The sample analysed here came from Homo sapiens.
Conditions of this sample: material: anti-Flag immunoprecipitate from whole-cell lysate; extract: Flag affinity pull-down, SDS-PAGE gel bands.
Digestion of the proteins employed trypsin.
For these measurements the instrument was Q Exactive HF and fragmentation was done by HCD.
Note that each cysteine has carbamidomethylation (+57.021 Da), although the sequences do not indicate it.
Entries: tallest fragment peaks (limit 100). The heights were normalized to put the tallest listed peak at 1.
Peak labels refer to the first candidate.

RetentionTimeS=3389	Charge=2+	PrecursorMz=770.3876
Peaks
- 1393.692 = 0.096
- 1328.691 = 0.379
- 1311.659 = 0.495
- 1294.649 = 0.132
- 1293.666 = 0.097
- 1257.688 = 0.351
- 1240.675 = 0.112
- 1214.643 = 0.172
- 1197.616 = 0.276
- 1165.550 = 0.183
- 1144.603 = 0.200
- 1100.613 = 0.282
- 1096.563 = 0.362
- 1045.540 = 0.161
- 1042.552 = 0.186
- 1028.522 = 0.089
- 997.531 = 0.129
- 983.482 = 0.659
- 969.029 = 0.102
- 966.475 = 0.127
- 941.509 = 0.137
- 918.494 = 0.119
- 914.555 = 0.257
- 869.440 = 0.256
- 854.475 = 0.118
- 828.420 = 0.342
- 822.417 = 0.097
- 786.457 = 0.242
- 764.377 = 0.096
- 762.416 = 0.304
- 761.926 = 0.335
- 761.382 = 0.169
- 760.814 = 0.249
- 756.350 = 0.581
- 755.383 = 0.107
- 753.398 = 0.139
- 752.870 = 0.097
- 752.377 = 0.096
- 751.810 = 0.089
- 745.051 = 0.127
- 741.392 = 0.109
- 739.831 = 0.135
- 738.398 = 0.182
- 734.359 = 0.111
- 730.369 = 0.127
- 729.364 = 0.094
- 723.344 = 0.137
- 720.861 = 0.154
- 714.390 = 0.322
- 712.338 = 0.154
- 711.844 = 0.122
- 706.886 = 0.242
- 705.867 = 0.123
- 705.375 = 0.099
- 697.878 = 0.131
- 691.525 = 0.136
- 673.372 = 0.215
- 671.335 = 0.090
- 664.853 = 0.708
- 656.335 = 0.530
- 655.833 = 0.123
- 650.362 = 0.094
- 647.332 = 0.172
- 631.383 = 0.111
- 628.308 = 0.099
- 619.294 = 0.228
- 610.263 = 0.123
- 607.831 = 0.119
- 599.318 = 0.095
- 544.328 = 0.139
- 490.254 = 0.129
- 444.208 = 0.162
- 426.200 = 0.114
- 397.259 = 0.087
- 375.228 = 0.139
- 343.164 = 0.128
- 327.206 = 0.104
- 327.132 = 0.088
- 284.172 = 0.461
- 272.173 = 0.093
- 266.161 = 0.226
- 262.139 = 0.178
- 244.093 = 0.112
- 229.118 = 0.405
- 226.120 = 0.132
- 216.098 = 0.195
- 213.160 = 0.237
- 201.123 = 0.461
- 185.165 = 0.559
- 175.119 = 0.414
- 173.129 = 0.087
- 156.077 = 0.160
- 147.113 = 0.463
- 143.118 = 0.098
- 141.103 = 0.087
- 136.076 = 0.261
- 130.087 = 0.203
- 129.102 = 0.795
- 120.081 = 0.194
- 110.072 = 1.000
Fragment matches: 147.113 y(1) +K | 262.139 y(2) +D | 375.228 y(3) +L | 490.254 y(4) +D | 619.294 y(5) +E | 756.350 y(6) +H | 869.440 y(7) +I | 983.482 y(8) +N | 1096.563 y(9) +L | 1197.616 y(10) +T | 599.318 y(10)++ | 1311.659 y(11) +N | 656.335 y(11)++ | 720.861 y(12)++ +E | 229.118 b(2) +VE | 343.164 b(3) +N | 444.208 b(4) +T | 671.335 b(6) +LN | 1165.550 b(10) | 129.102 y(1)-H2O | 130.087 y(1)-NH3 | 1293.666 y(11)-H2O | 1294.649 y(11)-NH3 | 647.332 y(11)-H2O++ | 711.844 y(12)-H2O++ | 712.338 y(12)-NH3++ | 426.200 b(4)-H2O | 201.123 a(2) | 761.382 p-H2O++ | 110.072 Imm-H
Best hit: VENTLNIHEDLDK
Probability correct: 99%
Alternative assignments: none in contention
Formula: C65H106N18O25
Precursor error: +1.9 ppm
Cleavages seen: 12 of 12
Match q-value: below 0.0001